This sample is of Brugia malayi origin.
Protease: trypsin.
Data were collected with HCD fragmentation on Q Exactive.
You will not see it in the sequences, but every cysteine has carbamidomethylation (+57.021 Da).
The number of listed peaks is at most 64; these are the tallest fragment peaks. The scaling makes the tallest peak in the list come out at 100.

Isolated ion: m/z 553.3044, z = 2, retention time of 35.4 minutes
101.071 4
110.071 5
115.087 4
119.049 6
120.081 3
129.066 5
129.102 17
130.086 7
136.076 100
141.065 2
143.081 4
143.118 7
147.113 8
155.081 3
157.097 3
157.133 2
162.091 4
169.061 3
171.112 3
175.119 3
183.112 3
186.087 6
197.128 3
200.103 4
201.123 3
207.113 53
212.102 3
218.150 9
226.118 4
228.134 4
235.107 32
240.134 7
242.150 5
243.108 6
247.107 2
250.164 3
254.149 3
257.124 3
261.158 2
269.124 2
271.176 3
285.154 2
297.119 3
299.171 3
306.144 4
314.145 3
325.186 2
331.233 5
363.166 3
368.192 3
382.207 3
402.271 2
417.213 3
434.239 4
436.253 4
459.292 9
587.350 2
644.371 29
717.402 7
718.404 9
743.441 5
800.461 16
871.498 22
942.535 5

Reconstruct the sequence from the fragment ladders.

The precursor sits at m/z 553.3044 with charge 2+, so the neutral mass is 1104.594 Da.

y series, C-terminal end first, starting from the mass of water plus a proton (19.018):
y1 147.113: +128.095 = K
y2 218.150: +71.037 = A
y3 331.233: +113.083 = L/I
y4 402.271: +71.038 = A
y5 459.292: +57.021 = G
y6 587.350: +128.058 = Q
y7 644.371: +57.021 = G
y8 743.441: +99.070 = V
y9 800.461: +57.020 = G
y10 871.498: +71.037 = A
y11 942.535: +71.037 = A
The last y ion falls 163.07 short of MH+, which corresponds to Y

b ladder, starting at 1.007 for a proton, read from the N-terminus:
b2 235.107: +234.100 = a mass that would fit A + Y, or F + S, or H + P
b3 306.144: +71.037 = A
b4 363.166: +57.022 = G

Spectrum assigned to YAAGVGQGALAK (calc. 1104.593 Da). These steps cannot tell L from I.

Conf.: very high, 99%
Fragment matches: 147.113 (y1), 218.150 (y2), 331.233 (y3), 402.271 (y4), 459.292 (y5), 587.350 (y6), 644.371 (y7), 743.441 (y8), 800.461 (y9), 871.498 (y10), 436.253 (y10++), 942.535 (y11), 235.107 (b2), 306.144 (b3), 363.166 (b4), 129.102 (y1-H2O), 130.086 (y1-NH3), 201.123 (y2-NH3), 207.113 (a2), 115.087 (internal AA-CO), 129.066 (internal AG), 143.081 (internal AA), 157.097 (internal GV), 186.087 (internal GQ), 200.103 (internal AAG), 228.134 (internal AGV), 242.150 (internal GAL), 243.108 (internal GQG), 257.124 (internal QGA), 285.154 (internal VGQ), 299.171 (internal AAGV), 314.145 (internal GQGA), 101.071 (imm(Q)), 136.076 (imm(Y))